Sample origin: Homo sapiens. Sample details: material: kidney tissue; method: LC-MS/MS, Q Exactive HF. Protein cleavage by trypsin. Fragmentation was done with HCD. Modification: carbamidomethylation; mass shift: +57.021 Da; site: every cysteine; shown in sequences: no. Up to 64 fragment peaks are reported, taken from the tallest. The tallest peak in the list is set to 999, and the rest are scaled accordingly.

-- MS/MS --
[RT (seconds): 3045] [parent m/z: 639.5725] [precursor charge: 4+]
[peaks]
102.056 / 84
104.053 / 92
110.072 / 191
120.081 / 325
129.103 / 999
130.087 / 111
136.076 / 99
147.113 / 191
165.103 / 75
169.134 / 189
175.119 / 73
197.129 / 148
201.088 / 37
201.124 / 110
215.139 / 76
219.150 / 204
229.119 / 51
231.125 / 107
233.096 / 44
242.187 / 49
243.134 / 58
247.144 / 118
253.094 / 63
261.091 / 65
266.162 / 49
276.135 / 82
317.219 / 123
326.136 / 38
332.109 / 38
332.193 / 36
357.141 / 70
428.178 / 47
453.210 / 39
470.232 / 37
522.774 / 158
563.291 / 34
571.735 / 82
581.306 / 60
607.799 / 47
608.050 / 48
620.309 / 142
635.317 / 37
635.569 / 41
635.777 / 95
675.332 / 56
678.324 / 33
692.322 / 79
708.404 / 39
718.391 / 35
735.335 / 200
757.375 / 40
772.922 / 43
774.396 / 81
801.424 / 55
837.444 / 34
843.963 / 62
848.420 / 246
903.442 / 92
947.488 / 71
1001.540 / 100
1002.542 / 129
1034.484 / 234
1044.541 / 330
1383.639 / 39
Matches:
1) KHDSIKDDSEDLKPVIDGMDGIK (0.99)
Mods: none
Theoretical neutral mass: 2554.2585 Da
Intensity explained: 52%
Bond coverage: 13 of 22
Source protein: Protein kinase C zeta type (PRKCZ, Q05513)
Residues: 220-242
Species: Homo sapiens
Residues the ladder does not order: K1-H2, D3-I5, K6-D8, S9-D11, M19-D20, G21-I22
Fragment ions: y1-H2O (129.10) | y10 (1044.54) | y8 (848.42) | y7 (735.34) | immonium H (110.07) | y1 (147.11) | y10++ (522.77) | y6 (620.31) | y3 (317.22) | y1-NH3 (130.09) | b11++ (635.78) | immonium M (104.05) | immonium E (102.06) | b12++ (692.32) | y9 (947.49) | b5 (581.31) | y2-H2O (242.19) | b2 (266.16) | p-NH3++++ isotope (635.57) | b12 (1383.64) | internal-HDSI (453.21) | internal-DSE (332.11) | b8++ (470.23) | p-NH3++++ (635.32) | y5 (563.29)